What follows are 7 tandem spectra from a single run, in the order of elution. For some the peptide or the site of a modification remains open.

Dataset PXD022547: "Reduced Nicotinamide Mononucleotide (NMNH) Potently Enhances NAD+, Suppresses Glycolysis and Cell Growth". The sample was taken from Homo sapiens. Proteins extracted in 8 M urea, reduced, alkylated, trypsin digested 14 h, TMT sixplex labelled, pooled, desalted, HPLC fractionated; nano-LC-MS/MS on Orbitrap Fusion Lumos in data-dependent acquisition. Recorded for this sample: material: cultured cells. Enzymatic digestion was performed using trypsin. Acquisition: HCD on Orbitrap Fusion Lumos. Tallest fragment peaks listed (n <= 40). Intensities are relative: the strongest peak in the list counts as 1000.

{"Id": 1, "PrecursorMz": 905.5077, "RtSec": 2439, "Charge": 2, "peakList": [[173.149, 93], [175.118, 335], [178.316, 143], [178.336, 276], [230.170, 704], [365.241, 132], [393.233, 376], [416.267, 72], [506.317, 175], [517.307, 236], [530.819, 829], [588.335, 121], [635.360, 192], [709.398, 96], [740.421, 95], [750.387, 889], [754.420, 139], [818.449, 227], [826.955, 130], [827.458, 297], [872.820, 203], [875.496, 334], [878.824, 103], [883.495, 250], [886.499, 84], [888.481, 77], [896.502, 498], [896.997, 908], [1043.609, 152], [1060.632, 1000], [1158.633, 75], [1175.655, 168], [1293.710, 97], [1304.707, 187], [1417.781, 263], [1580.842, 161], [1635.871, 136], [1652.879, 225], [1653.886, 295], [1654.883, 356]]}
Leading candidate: (+229.16)-YLEN(+0.98)GK(+229.16)ETLQR, 99%
Intensity explained: 71%; Order not shown by the fragments: G5-E7
Peak annotations: 175.118 is y1, 230.170 is cleaved tag, 365.241 is a1, 393.233 is b1, 416.267 is y3, 506.317 is b2, 517.307 is y4, 530.819 is y7++, 588.335 is y8++, 635.360 is b3, 709.398 is y10++, 750.387 is b4, 754.420 is b9++, 818.449 is b10++, 896.502 is precursor-H2O++, 896.997 is precursor-NH3++, 1043.609 is y7-NH3, 1060.632 is y7, 1158.633 is y8-NH3, 1175.655 is y8, 1293.710 is b7, 1304.707 is y9, 1417.781 is y10

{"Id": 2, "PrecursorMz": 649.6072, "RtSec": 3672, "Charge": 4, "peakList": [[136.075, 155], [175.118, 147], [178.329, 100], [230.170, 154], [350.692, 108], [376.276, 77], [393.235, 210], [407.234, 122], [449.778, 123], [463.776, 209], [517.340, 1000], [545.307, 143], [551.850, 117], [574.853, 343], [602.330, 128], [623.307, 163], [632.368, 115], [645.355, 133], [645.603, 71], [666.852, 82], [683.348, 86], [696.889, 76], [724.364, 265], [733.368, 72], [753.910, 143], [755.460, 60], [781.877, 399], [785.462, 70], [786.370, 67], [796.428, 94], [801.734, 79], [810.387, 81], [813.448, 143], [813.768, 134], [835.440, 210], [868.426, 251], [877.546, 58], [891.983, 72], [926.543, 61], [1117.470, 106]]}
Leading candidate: (+229.16)-RGPC(+57.02)IIYNEDN(+0.98)GIIK(+229.16)AFR, 99%
Intensity explained: 71%; Order not shown by the fragments: R1-C4, I13-F17
Peak annotations: 136.075 is immonium Y, 175.118 is y1, 230.170 is cleaved tag, 350.692 is b4++, 407.234 is b5++, 463.776 is b6++, 517.340 is y7++, 545.307 is b7++, 574.853 is y8++, 602.330 is b8++, 632.368 is y9++, 645.355 is precursor-NH3++++, 645.603 is precursor-NH3++++ iso1, 666.852 is b9++, 683.348 is b4-NH3, 696.889 is y10++, 724.364 is b10++, 753.910 is y11++, 781.877 is b11++, 796.428 is b5-NH3, 810.387 is b12++, 835.440 is y12++, 891.983 is y13++, 926.543 is b6

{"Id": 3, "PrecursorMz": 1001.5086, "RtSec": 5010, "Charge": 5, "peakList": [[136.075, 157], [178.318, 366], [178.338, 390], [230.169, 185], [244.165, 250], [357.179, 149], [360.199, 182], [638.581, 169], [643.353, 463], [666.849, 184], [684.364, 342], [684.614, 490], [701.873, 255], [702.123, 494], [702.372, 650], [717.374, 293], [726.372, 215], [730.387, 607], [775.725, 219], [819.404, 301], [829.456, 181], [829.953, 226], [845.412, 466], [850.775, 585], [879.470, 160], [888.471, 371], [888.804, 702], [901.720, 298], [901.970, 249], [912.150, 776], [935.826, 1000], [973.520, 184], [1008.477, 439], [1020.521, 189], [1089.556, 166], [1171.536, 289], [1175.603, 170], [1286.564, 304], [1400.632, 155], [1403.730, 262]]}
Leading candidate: (+229.16)-K(+229.16)HEAFESDLAAHQDRVEQIAAIAQELNELDYYDSPSVNAR picked at isotope +2, 80%
Peak annotations: 136.075 is immonium Y, 230.169 is cleaved tag, 357.179 is y7-NH3++, 360.199 is y3, 643.353 is y6, 701.873 is b8++, 702.372 is b8++ iso1, 730.387 is y7, 829.456 is b11++, 829.953 is b11++ iso1, 845.412 is y8, 850.775 is b18+++, 888.471 is b19+++, 888.804 is b19+++ iso1, 912.150 is b20+++, 935.826 is b21+++, 973.520 is b22+++, 1008.477 is y9, 1171.536 is y10, 1286.564 is y11

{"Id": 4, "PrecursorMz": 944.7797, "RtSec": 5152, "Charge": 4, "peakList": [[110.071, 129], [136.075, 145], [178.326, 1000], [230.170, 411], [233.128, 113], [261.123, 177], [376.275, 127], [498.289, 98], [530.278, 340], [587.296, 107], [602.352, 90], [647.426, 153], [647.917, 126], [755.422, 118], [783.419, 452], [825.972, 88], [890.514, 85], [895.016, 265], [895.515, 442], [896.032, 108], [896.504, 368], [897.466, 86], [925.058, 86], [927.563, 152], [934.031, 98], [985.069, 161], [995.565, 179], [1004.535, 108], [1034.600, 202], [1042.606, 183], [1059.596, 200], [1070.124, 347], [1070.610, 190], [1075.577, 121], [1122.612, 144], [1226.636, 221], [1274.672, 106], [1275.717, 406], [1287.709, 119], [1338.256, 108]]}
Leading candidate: (+229.16)-QGN(+0.98)GPVLVC(+57.02)APSNIAVDQLTEK(+229.16)IHQTGLK(+229.16), 85% or (+229.16)-Q(+0.98)GNGPVLVC(+57.02)APSNIAVDQLTEK(+229.16)IHQTGLK(+229.16), 5%
Too few site-determining ions to place the modification firmly.
Intensity explained: 53%; Order not shown by the fragments: Q1-N3, P5-V6, C9-A10, P11-I14, Q18-Q25, T26-L28
Peak annotations for the first candidate: 110.071 is immonium H, 230.170 is cleaved tag, 376.275 is y1, 530.278 is b3, 587.296 is b4, 647.426 is y4, 755.422 is a6, 783.419 is b6, 895.515 is y6-NH3, 896.504 is b7, 927.563 is y12++, 985.069 is y13++, 995.565 is b8, 1034.600 is y14++, 1070.124 is y15++, 1226.636 is b10, 1275.717 is y19++

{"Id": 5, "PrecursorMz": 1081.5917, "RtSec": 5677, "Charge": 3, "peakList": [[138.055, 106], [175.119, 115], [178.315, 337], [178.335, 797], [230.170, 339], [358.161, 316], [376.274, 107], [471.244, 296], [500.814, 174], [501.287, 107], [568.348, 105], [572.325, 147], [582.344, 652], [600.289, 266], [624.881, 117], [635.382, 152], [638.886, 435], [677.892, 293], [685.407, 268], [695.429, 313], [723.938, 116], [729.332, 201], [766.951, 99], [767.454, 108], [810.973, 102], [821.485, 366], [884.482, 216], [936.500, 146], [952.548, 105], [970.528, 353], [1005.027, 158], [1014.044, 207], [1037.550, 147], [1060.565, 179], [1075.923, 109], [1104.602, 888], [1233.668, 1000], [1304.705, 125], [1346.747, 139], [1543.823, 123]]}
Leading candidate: DVYK(+229.16)K(+229.16)FDLGQDVIDFTGHALALYR, 60%
Peak annotations: 175.119 is y1, 230.170 is cleaved tag, 501.287 is y9++, 635.382 is y5, 677.892 is b7++, 884.482 is b11++, 936.500 is y17-NH3++, 1075.923 is precursor-NH3+++, 1304.705 is b19++

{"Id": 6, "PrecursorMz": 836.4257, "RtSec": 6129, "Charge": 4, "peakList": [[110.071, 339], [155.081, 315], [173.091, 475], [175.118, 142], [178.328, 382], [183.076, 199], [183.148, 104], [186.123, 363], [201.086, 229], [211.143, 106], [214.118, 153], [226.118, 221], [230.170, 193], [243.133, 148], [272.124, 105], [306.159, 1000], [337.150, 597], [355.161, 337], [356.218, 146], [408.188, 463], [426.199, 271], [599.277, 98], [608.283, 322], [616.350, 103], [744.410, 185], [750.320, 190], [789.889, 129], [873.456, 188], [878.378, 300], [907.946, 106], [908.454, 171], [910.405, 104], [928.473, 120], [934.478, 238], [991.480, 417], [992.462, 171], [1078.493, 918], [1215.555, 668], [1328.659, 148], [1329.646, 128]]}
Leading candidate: EAATAVEQEK(+229.16)EILLEMIHSIQNSQDMR, 90%
Intensity explained: 60%; Order not shown by the fragments: E1-A2, T4-I12, L13-I17, S19-I20, N22-D25
Peak annotations: 110.071 is immonium H, 173.091 is a2, 175.118 is y1, 183.076 is b2-H2O, 201.086 is b2, 230.170 is cleaved tag, 243.133 is internal EI, 272.124 is b3, 306.159 is y2, 355.161 is b4-H2O, 356.218 is internal EIL, 426.199 is b5-H2O, 599.277 is y10-H2O++, 608.283 is y10++, 616.350 is internal EK(+229.16)E, 744.410 is internal EQEK(+229.16), 750.320 is y6, 878.378 is y7, 907.946 is y15++, 908.454 is y15++ iso1, 1078.493 is y9, 1215.555 is y10

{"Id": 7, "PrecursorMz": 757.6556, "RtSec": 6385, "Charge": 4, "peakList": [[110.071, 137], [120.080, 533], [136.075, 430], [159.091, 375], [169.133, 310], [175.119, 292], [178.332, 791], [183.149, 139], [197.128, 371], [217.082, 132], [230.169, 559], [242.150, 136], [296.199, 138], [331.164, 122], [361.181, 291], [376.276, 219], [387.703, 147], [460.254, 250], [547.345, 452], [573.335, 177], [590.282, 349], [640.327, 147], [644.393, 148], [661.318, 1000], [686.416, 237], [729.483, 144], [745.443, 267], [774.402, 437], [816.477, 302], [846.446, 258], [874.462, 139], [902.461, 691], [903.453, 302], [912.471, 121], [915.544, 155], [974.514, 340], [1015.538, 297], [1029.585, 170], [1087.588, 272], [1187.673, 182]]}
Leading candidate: (+229.16)-C(+57.02)AEALQLPVVSQEWVIQC(+57.02)LIVGER picked at isotope +1, 99%
Intensity explained: 59%; Order not shown by the fragments: C1-E3, P8-V15, G22-E23
Peak annotations: 159.091 is immonium W, 169.133 is internal PV-CO, 175.119 is y1, 197.128 is internal PV, 230.169 is cleaved tag, 242.150 is internal LQ, 296.199 is internal PVV, 361.181 is y3, 460.254 is y4, 573.335 is y5, 590.282 is b3, 640.327 is internal PVVSQE, 661.318 is b4, 686.416 is y6, 774.402 is b5, 846.446 is y7, 874.462 is a6, 902.461 is b6, 974.514 is y8, 1015.538 is b7, 1087.588 is y9